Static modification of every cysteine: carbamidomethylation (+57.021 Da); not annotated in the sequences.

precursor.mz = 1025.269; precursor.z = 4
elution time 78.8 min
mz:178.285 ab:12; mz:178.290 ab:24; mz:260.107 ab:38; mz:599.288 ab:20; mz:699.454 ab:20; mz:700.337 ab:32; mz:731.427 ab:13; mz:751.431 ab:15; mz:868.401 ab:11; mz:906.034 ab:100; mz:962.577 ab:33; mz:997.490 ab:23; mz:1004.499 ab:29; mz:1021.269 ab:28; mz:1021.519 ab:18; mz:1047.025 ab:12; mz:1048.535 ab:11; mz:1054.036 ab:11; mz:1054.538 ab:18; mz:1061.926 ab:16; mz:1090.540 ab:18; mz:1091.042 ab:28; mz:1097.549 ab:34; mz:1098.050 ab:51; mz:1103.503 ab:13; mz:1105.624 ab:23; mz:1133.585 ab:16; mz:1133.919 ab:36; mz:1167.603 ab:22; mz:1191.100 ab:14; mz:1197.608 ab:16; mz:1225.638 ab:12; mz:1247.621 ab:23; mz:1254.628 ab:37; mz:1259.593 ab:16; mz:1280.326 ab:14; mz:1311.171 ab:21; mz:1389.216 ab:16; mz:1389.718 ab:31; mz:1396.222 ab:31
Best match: VCPIETPEGPNIGLINSLSVYAQTNE[Methyl]YGFLE[Methyl]TPYRK
Chance of being right: 15%
Could also be: VCPIETPEGPNIGLINSLSVYAQTNEYGFLE[Methyl]TPYR[Methyl]K [10%]; VCPIETPEGPNIGLINSLSVYAQTNE[Methyl]YGFLETPYR[Methyl]K [10%]
Peak labels, assuming the first: b(2) = 260.11, b(5) = 599.29, b(6) = 700.34, y(16)^2+ = 1004.50, y(17)^2+ = 1054.04, y(17)^2+ isotope = 1054.54, y(18)^2+ = 1097.55, y(18)^2+ isotope = 1098.05, y(30)^3+ = 1133.59, y(30)^3+ isotope = 1133.92, y(20)^2+ = 1197.61, y(21)^2+ = 1254.63, y(34)^3+ = 1280.33, y(22)^2+ = 1311.17, y(24)^2+ = 1396.22

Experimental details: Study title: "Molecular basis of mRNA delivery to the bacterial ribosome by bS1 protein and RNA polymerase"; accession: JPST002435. In terms of species, the sample is from Escherichia coli. Recorded for this sample: fraction: peptide SEC fraction 5. Protein cleavage by trypsin. MS instrument: Orbitrap Fusion Lumos | fragmentation: HCD.